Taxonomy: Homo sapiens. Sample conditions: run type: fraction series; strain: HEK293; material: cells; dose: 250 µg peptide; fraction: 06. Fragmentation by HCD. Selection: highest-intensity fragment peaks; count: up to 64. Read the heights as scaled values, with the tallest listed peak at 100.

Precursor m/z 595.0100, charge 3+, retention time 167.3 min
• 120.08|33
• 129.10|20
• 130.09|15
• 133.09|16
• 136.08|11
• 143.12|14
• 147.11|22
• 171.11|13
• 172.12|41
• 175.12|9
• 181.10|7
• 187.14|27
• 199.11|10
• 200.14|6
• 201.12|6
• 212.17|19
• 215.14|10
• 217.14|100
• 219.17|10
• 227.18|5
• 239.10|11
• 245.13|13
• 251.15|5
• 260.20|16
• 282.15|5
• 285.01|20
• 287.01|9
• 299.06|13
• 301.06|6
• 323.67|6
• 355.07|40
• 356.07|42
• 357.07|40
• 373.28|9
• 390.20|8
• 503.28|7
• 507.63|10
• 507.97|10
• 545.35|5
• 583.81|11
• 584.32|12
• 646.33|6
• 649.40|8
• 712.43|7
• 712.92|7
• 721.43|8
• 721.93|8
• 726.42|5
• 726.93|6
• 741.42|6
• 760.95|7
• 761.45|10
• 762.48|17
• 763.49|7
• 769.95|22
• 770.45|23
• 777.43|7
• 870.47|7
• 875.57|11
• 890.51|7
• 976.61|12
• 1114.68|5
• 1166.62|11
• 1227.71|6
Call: MIPTINHTILFELLK [99%]
Modified residues: none; Monoisotopic mass: 1782.0114 Da; Precursor error: -1.8 ppm; Bond coverage: 9 of 14; Taxon: Homo sapiens; Order not shown by the fragments: M1-I2, T4-I5, N6-H7, T8-I9, F11-E12
Peaks accounted for: 217.14: a2+, 120.08: imm. F, 187.14: y3++, 770.45: y13++ isotope, 147.11: y1+, 769.95: y13++, 129.10: y1-H2O+, 762.48: y6+, 260.20: y2+, 130.09: y1-NH3+, 245.13: b2+, 976.61: y8+, 761.45: y13-H2O++ isotope, 373.28: y3+, 721.93: y12++ isotope, 721.43: y12++, 390.20: LFE internal, 649.40: y5+, 760.95: y13-H2O++, 712.92: y12-NH3++, 712.43: y12-H2O++, 503.28: ILFE internal, 1227.71: y10+